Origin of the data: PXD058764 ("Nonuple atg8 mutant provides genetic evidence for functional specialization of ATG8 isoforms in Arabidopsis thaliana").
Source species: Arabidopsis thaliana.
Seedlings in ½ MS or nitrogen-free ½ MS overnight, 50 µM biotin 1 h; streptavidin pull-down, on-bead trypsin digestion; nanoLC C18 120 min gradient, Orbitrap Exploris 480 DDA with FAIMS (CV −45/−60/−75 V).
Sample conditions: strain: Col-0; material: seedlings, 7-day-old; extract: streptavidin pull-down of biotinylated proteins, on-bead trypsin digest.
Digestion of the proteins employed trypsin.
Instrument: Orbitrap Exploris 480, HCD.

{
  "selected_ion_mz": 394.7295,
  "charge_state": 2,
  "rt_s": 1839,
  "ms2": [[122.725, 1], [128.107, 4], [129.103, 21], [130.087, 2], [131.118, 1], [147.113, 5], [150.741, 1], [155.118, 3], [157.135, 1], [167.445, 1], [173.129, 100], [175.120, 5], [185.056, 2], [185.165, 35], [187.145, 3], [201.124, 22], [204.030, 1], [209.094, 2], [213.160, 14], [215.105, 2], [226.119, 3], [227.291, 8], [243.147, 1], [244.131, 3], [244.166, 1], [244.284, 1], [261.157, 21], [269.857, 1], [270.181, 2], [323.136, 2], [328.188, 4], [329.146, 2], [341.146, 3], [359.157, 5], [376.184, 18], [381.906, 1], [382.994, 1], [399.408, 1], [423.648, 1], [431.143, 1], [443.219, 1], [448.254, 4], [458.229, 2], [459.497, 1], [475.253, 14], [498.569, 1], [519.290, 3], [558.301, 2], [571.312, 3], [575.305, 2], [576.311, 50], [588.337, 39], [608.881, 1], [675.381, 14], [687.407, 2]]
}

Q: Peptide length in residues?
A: Peptide length = 7 residues.

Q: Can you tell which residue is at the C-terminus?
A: Lysine, i.e. K.

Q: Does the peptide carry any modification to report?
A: No reportable modification.

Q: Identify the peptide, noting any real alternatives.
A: TVLVDNK
Estimated confidence: 0.99

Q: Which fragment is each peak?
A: y1-H2O = 129.103, y1-NH3 = 130.087, y1 = 147.113, a2 = 173.129, internal VL-CO = 185.165, b2 = 201.124, internal VL = 213.160, internal VD = 215.105, y2-H2O = 243.147, y2-NH3 = 244.131, y2 = 261.157, internal LVD = 328.188, internal VDN = 329.146, y3-NH3 = 359.157, y3 = 376.184, y4-NH3 = 458.229, y4 = 475.253, y5-NH3 = 571.312, y5 = 588.337, y6 = 687.407